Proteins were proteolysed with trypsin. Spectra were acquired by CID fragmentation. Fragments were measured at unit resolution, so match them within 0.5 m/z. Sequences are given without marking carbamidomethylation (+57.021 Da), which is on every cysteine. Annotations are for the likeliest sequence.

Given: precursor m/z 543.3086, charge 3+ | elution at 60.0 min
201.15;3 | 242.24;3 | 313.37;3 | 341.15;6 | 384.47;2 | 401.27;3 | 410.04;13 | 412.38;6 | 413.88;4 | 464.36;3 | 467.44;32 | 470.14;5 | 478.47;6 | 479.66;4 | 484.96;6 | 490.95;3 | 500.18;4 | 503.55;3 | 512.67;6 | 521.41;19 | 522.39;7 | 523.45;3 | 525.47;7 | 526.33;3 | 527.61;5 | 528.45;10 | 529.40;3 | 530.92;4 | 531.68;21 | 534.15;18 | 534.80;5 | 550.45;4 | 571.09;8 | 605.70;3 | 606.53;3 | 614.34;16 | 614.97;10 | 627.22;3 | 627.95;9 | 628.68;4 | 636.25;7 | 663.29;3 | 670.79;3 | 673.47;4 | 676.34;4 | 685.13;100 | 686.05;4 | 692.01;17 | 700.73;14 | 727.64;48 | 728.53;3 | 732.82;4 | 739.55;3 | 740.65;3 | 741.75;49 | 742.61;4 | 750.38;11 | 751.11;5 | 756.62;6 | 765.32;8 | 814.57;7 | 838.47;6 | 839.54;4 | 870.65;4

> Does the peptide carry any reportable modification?
None to report.

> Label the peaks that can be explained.
ion	m/z
y6	673.47
y10++	614.34
y10+++	410.04
y12++	700.73
y12+++	467.44
y13++	765.32
b4	401.27
b11++	627.95
b12++	685.13
b13++	741.75

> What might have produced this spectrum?
VEGDLRREVSLNIK (0.99)

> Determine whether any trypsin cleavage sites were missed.
2: after R6 and R7.

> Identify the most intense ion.
m/z 685.13 is b12++: the first 12 residues (VEGDLRREVSLN), charge 2+.